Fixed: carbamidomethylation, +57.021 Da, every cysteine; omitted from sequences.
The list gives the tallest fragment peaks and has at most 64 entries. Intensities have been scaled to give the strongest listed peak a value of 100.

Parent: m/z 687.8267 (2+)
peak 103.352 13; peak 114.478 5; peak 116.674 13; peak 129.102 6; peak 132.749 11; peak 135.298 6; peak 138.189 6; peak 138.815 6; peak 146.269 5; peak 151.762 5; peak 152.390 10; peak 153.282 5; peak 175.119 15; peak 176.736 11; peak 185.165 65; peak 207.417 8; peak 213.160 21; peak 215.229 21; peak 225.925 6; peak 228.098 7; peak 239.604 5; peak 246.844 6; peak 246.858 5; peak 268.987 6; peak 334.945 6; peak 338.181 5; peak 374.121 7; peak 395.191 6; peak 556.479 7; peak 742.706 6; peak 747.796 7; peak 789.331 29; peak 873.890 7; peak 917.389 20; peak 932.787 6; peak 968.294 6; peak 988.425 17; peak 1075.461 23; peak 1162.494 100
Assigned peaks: 175.12 y1+ +R | 338.18 y2+ +Y | 789.33 y5+ +CQY | 917.39 y6+ +Q | 988.43 y7+ +A | 1075.46 y8+ +S | 1162.49 y9+ +S | 213.16 b2+ +VI | 185.17 a2+
Top candidate: VISSAQCQYYR
Certainty: 99%
Modified residues: only the fixed ones
Molecular formula: C59H91N17O19S
Precursor mass error: -0.7 ppm
Share of listed intensity explained: 57%
Cleavages seen: 7 of 10
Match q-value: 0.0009
Order taken from the database: V1-I2, C7-Y9

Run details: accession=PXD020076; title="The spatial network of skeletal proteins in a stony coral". Biological source: Stylophora pistillata. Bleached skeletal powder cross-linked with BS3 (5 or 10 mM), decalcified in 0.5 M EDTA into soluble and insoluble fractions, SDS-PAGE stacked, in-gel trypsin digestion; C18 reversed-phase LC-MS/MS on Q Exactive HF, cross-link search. The sample: material: skeleton (cleaned skeletal powder); treatment: BS3 cross-linking; extract: EDTA-soluble skeletal organic matrix. The protease used was trypsin. Run on Q Exactive HF.